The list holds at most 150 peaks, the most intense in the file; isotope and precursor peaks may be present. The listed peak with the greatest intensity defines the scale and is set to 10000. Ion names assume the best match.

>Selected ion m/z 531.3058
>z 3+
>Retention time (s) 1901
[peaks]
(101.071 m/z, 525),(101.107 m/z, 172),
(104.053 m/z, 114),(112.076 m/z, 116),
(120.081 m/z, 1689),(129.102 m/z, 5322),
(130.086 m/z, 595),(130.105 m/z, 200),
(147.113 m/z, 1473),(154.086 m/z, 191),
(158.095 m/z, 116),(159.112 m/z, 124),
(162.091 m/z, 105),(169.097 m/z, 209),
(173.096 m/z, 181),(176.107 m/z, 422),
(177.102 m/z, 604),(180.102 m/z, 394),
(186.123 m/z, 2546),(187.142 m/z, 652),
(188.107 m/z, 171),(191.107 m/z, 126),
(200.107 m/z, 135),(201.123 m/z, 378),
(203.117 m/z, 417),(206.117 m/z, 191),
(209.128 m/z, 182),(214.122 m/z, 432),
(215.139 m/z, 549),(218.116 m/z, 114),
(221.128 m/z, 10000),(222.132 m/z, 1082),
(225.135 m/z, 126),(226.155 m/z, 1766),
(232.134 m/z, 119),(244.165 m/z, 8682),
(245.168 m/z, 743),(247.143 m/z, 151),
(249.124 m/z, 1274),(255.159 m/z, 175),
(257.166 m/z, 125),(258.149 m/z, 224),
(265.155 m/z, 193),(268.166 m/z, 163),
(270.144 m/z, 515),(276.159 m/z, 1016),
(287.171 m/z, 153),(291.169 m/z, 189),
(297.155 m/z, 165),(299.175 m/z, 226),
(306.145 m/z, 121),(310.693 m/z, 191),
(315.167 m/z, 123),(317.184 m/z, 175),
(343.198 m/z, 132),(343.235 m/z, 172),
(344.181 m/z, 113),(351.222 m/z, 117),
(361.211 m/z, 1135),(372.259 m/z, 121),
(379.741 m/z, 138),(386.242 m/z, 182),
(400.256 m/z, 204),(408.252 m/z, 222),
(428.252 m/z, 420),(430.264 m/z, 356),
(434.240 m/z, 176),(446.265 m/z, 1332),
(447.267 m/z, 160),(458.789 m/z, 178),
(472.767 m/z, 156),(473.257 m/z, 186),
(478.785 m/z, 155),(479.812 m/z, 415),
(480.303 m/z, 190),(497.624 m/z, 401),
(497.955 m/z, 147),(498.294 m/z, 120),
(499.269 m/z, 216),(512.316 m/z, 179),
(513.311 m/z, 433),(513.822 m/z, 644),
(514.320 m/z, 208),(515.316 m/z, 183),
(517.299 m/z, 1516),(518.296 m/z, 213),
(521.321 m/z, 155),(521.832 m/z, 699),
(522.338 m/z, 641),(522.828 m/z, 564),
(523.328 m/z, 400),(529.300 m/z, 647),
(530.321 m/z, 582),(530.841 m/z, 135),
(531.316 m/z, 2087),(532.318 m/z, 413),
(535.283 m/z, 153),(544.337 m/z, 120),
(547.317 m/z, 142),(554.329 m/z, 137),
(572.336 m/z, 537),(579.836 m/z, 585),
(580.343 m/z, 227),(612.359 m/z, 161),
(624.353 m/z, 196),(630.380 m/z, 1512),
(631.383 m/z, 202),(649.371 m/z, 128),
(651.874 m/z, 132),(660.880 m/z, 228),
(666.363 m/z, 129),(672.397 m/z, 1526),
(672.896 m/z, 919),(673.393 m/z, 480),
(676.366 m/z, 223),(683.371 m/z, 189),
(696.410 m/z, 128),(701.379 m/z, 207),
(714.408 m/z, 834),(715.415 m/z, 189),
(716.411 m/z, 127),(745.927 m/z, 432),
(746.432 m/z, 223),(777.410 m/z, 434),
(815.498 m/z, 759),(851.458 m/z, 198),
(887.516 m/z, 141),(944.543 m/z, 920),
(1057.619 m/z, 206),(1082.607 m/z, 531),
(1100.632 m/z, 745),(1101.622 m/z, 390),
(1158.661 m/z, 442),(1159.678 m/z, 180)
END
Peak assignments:
147.113: y1+ +K
244.165: y2+ +P
343.235: y3+ +V
430.264: y4+ +S
517.299: y5+ +S
630.380: y6+ +L
379.741: y7++ +K
815.498: y8+ +G
408.252: y8++
944.543: y9+ +E
472.767: y9++
1057.619: y10+ +I
1158.661: y11+ +T
579.836: y11++
672.397: y13++ +GK
745.927: y14++ +F
497.624: y14+++
249.124: b2+ +TF
306.145: b3+ +G
434.240: b4+ +K
535.283: b5+ +T
777.410: b7+ +IE
129.102: y1-H2O+
130.086: y1-NH3+
226.155: y2-H2O+
612.359: y6-H2O+
473.257: b9-NH3++
529.300: b10-H2O++
666.363: b13-NH3++
714.408: b14-H2O++
221.128: a2+
186.123: GK internal
187.142: TI-CO internal
201.123: LS internal
215.139: TI internal
287.171: GKT internal
297.155: EGK-H2O internal
315.167: EGK internal
344.181: TIE internal
400.256: GKTI internal
428.252: IEGK internal
101.107: K immonium
120.081: F immonium
130.105: y1-H2O+ iso1
222.132: a2+ iso1
245.168: y2+ iso1
497.955: y14+++ iso1
498.294: y14+++ iso2
580.343: y11++ iso1
631.383: y6+ iso1
672.896: y13++ iso1
673.393: y13++ iso2
746.432: y14++ iso1
Potential peptides:
* TFGKTIEGKLSSVPK, 99%
Mods: none; Monoisotopic mass: 1590.8981 Da; Explained intensity: 68%; Precursor neutral mass: 1590.896 Da; Order not fixed by the main ion series: none

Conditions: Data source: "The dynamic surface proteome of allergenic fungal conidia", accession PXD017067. enzyme=trypsin. Which instrument? Q Exactive.